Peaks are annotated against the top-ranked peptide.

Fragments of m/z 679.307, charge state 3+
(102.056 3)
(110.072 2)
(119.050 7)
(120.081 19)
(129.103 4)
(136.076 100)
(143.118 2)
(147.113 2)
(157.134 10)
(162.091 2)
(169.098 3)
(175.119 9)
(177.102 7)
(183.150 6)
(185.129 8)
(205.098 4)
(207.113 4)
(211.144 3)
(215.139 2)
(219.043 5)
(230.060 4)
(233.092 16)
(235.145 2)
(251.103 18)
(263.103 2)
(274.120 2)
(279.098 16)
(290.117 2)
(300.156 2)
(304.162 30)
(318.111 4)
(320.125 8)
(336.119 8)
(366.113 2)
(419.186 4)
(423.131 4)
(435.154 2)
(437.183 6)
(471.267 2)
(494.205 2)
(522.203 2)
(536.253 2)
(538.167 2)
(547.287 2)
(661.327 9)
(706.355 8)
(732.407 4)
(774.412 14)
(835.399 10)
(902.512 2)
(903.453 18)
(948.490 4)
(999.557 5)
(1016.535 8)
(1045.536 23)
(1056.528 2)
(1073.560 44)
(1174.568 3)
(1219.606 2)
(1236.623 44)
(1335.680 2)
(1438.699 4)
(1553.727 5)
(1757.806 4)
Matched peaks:
- 175.12: y1 +R
- 304.16: y2 +E
- 419.19: y3 +D
- 547.29: y4 +K
- 661.33: y5 +N
- 774.41: y6 +L
- 903.45: y7 +E
- 1016.54: y8 +L
- 1073.56: y9 +G
- 1236.62: y10 +Y
- 1335.68: y11 +V
- 1438.70: y12 +C
- 1553.73: y13 +D
- 1757.81: y15 +GF
- 279.10: b2 +YD
- 336.12: b3 +G
- 1056.53: y9-NH3
- 1219.61: y10-NH3
- 318.11: b3-H2O
- 251.10: a2
- 177.10: internal GF-CO
- 205.10: internal GF
- 219.04: internal DC
- 263.10: internal FD
- 300.16: internal GLE
- 320.13: internal DGF
- 366.11: internal FDC
- 423.13: internal GFDC
- 435.15: internal DGFD
- 102.06: Imm-E
- 120.08: Imm-F
- 136.08: Imm-Y
Leading candidate: YDGFDCVYGLELNKDER - 0.99
Modifications: none; Explained intensity: 72%; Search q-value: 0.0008; Protein match: Spindlin-1 (SPIN1, Q9Y657)

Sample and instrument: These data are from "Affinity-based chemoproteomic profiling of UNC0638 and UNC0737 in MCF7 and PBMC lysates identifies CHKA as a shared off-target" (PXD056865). Sample origin: Homo sapiens. Affinity-based chemoproteomics was used to find protein targets of the G9a/GLP inhibitor UNC0638 and its inactive control UNC0737. A biotinylated UNC0638 analogue on streptavidin beads enriched binders from MCF7 or PBMC lysates pre-incubated with DMSO, UNC0638 or UNC0737 as competitors. Experimental condition: strain: MCF7; material: whole cell lysate; extract: affinity pull-down on immobilised UNC0965 (biotinylated UNC0638). Peptides were generated by digestion with trypsin. Instrument | Q Exactive. These are deconvoluted peaks, so an ion of higher charge, the precursor included, can appear at its 1+ m/z.